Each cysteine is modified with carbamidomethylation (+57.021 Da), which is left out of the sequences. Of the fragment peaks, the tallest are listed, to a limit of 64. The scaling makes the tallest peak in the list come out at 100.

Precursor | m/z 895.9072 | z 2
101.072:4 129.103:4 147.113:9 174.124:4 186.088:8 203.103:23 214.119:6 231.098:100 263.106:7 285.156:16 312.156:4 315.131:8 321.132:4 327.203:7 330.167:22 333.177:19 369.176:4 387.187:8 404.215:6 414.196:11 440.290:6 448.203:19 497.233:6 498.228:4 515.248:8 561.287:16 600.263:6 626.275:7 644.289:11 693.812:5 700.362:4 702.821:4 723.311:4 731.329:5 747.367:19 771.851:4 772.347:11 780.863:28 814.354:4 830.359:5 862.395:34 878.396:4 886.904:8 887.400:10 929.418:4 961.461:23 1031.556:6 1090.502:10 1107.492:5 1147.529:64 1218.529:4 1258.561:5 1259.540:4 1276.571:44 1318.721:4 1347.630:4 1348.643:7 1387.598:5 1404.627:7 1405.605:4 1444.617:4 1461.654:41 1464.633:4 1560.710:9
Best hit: TEVGQEGEVDWLDGEK (prob. 0.99)
PTMs: none | Formula: C76H115N19O31 | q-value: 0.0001 | Taxon: Rattus norvegicus
Peak labels:
b(2): 231.098
y(10): 1147.529
y(11): 1276.571
y(13): 1461.654
y(7): 862.395
y(14)++: 780.863
a(2): 203.103
y(8): 961.461
b(3): 330.167
y(4): 448.203
y(6): 747.367
y(3): 333.177
y(5): 561.287
int. VGQ: 285.156
int. EVGQ: 414.196
b(6): 644.289
y(14)-NH3++: 772.347
parent-NH3++: 887.400
y(9): 1090.502
y(14): 1560.710
y(1): 147.113
b(5): 515.248
int. GQE: 315.131
int. GQ: 186.088
b(4): 387.187
parent-H2O++: 886.904
y(12): 1404.627
b(6)-H2O: 626.275
b(5)-H2O: 497.233
y(11)-H2O: 1258.561
y(12)-H2O++: 693.812
y(12)-NH3: 1387.598
y(13)++: 731.329
b(8): 830.359
b(9): 929.418
y(1)-H2O: 129.103
imm Q: 101.072
y(12)++: 702.821
y(14)-H2O++: 771.851
b(4)-H2O: 369.176
y(13)-NH3: 1444.617
y(11)-NH3: 1259.540
b(3)-H2O: 312.156

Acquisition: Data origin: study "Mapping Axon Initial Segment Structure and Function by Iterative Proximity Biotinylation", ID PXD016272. Species sampled: Rattus norvegicus. Conditions of this sample: strain: Sprague-Dawley; material: primary hippocampal neurons; extract: streptavidin pull-down of biotinylated proteins. Enzymatic digestion was performed using trypsin. Frag. method: HCD.